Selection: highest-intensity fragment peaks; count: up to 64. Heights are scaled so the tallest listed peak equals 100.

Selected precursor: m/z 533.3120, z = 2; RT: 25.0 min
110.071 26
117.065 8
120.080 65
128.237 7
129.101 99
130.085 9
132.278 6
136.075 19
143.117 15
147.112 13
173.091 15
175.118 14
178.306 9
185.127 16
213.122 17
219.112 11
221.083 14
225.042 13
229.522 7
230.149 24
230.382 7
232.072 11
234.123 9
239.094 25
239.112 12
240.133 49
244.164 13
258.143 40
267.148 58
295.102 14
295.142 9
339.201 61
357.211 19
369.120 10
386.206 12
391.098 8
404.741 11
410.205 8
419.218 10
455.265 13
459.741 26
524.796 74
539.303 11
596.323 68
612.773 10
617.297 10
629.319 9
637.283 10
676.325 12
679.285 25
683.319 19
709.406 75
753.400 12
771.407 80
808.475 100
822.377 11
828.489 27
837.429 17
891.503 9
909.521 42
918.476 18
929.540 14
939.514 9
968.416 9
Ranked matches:
- (cam)-VTVLGHVQR, favoured
Neutral mass: 1064.609 Da
Fragment assignments: 110.071 = Imm-H; 129.101 = a1; 175.118 = y1; 230.149 = a2; 240.133 = b2-H2O; 258.143 = b2; 339.201 = b3-H2O; 357.211 = b3; 404.741 = y7++; 455.265 = y8++; 524.796 = precursor-NH3++; 539.303 = y4; 596.323 = y5; 709.406 = y6; 808.475 = y7; 891.503 = b8; 909.521 = y8

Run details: The material is from Homo sapiens. Digestion of the proteins employed trypsin. The spectra come from Orbitrap Fusion Lumos, and fragmentation was by HCD.